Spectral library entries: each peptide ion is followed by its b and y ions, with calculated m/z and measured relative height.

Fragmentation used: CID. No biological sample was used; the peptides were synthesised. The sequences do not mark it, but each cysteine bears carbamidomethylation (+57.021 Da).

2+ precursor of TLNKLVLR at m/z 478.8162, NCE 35
175.119;0.100 "y1"
215.139;0.180 "b2"
288.203;0.110 "y2"
314.729;0.030 "y5++"
329.182;0.050 "b3"
371.750;1.000 "y6++"
387.271;0.410 "y3"
428.292;0.210 "y7++"
457.277;0.360 "b4"
500.355;0.860 "y4"
570.361;0.120 "b5"
628.450;0.380 "y5"
669.429;0.070 "b6"
742.493;0.920 "y6"
782.513;0.100 "b7"

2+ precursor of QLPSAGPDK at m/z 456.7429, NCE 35
147.113;0.029 "y1"
242.150;0.143 "b2"
336.172;1.000 "y7++"
416.214;0.229 "y4"
487.251;0.057 "y5"
574.283;0.057 "y6"
671.336;0.571 "y7"

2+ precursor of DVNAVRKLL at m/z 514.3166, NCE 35
215.103;0.130 "b2"
245.186;0.080 "y2"
314.729;0.010 "y5++"
328.180;0.030 "b6++"
329.146;0.130 "b3"
350.247;0.020 "y6++"
373.281;0.060 "y3"
392.227;0.150 "b7++"
400.183;0.180 "b4"
407.269;0.710 "y7++"
448.769;1.000 "b8++"
456.803;0.770 "y8++"
499.251;0.020 "b5"
529.382;0.190 "y4"
628.450;0.350 "y5"
655.352;0.100 "b6"
699.488;0.290 "y6"
783.447;0.330 "b7"
813.531;0.450 "y7"
896.531;0.030 "b8"

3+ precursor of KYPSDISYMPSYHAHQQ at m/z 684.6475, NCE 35
275.135;0.030 "y2"
292.166;0.050 "b2"
392.180;0.020 "y6++"
412.194;0.040 "y3"
476.250;0.010 "b4"
483.231;0.040 "y4"
484.223;0.300 "y8++"
543.252;0.020 "b9++"
549.743;0.060 "y9++"
591.277;0.030 "b5"
620.290;0.090 "y5"
631.275;0.040 "y10++"
635.295;0.020 "b11++"
674.791;0.040 "y11++"
704.361;0.020 "b6"
731.333;0.050 "y12++"
783.353;0.040 "y6"
785.356;0.040 "b13++"
788.846;0.020 "y13++"
791.393;0.040 "b7"
820.874;0.060 "b14++"
832.362;0.040 "y14++"
870.385;0.040 "y7"
880.888;1.000 "y15++"
889.404;0.160 "b15++"
953.433;0.240 "b16++"
954.457;0.190 "b8"
962.420;0.280 "y16++"
967.438;0.370 "y8"
1085.497;0.120 "b9"
1098.479;0.040 "y9"
1348.574;0.010 "y11"

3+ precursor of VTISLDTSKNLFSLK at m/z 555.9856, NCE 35
201.123;0.050 "b2"
519.303;0.030 "y9++"
576.817;0.010 "y10++"
633.359;0.040 "y11++"
676.875;0.260 "y12++"
733.417;1.000 "y13++"
783.940;0.210 "y14++"

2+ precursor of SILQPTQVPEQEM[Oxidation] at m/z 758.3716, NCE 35
295.096;0.010 "y2"
314.207;0.050 "b3"
442.266;0.140 "b4"
640.366;0.040 "b6"
649.250;1.000 "y5"
748.318;0.160 "y6"
768.425;0.100 "b7"
867.493;0.830 "b8"
876.377;0.030 "y7"
1074.477;0.580 "y9"
1093.589;0.020 "b10"
1202.536;0.080 "y10"
1221.647;0.020 "b11"
1350.690;0.060 "b12"

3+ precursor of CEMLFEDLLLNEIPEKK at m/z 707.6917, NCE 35
251.155;0.010 "y4++"
275.208;0.040 "y2"
290.081;0.100 "b2"
372.219;0.030 "y6++"
404.250;0.040 "y3"
421.121;0.170 "b3"
429.240;0.050 "y7++"
485.782;0.060 "y8++"
501.303;0.260 "y4"
534.205;0.050 "b4"
542.324;0.150 "y9++"
598.866;0.150 "y10++"
614.387;0.100 "y5"
656.380;0.080 "y11++"
681.273;0.080 "b5"
720.901;0.080 "y12++"
743.430;0.070 "y6"
794.435;0.710 "y13++"
810.316;0.040 "b6"
850.977;0.530 "y14++"
857.473;0.130 "y7"
916.497;1.000 "y15++"
925.343;0.070 "b7"
970.557;0.090 "y8"
981.019;0.060 "y16++"
987.981;0.020 "b16++"
1038.427;0.060 "b8"
1083.641;0.020 "y9"
1151.511;0.040 "b9"
1196.725;0.010 "y10"
1264.595;0.010 "b10"
1620.765;0.020 "b13"